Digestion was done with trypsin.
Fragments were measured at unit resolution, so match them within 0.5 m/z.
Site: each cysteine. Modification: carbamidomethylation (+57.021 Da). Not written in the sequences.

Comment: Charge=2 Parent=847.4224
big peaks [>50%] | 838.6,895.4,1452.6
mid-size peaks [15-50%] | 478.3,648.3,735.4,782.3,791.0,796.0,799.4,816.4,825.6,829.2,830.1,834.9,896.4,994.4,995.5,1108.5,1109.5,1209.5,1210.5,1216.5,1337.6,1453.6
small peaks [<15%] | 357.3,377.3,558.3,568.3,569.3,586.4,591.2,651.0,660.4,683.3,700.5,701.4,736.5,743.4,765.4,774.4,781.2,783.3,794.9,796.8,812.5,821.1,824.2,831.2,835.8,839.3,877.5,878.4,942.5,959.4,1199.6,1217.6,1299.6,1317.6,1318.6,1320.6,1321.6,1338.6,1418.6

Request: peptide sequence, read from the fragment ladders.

At charge 2+, a precursor m/z of 847.4224 gives a neutral mass of 1692.830 Da.

y ions in order from the C-terminus, measured from water plus a proton (19.018):
y? 377.3: +358.3 = a gap that this step does not resolve
y? 478.3: +101.0 = T
y? 591.2: +112.9 = L/I
y? 648.3: +57.1 = G
y? 735.4: +87.1 = S
y? 895.4: +160.0 = C(+57.02)
y? 994.4: +99.0 = V
y? 1108.5: +114.1 = N
y? 1209.5: +101.0 = T
y? 1337.6: +128.1 = K/Q
y? 1452.6: +115.0 = D
The gap from the last y ion to the whole peptide (MH+) is 241.2, which corresponds to a gap consistent with K/Q + L/I

The b ions, taken from the N-terminus, build up from a proton (1.007):
b? 357.3: +356.3 = a gap that this step does not resolve
b? 586.4: +229.1 = a gap consistent with D + N, or K/Q + T
b? 799.4: +213.0 = a gap consistent with G + R, or N + V
b? 959.4: +160.0 = C(+57.02)
b? 1216.5: +257.1 = a gap consistent with A + W, or C(+57.02) + P, or E + K/Q, or R + T
b? 1317.6: +101.1 = T
b? 1418.6: +101.0 = T
Gap from the last b ion to MH+ - H2O: 257.2 = a gap consistent with A + W, or C(+57.02) + P, or E + K/Q, or R + T

Partial sequence: [241.2]D(K/Q)TNVCSGLTT[257.2]. L = Leu or Ile.

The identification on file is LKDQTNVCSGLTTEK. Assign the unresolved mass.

The gap of 241.2 is LK, calculated 241.179.
The gap of 257.2 is EK, calculated 257.138.
Total: 1692.835 Da calculated, 1692.830 Da from the precursor.

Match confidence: 99%
Explained peaks: b3 357.3, y3 377.3, y4 478.3, a5 558.3, b5-H2O 568.3, b5 586.4, y5 591.2, y6 648.3, y12-H2O^2 660.4, b6-NH3 683.3, y7 735.4, y7 M+1 736.5, b14^2 774.4, y14^2 791.0, b7 799.4, parent-H2O^2 838.6, y8-H2O 877.5, y8-NH3 878.4, y8 895.4, y8 M+1 896.4, b8-NH3 942.5, b8 959.4, y9 994.4, y9 M+1 995.5, y10 1108.5, y10 M+1 1109.5, b11-NH3 1199.6, y11 1209.5, y11 M+1 1210.5, b11 1216.5, b11 M+1 1217.6, b12-H2O 1299.6, b12 1317.6, b12 M+1 1318.6, y12-NH3 1320.6, y12-NH3 M+1 1321.6, y12 1337.6, y12 M+1 1338.6, b13 1418.6, y13 1452.6, y13 M+1 1453.6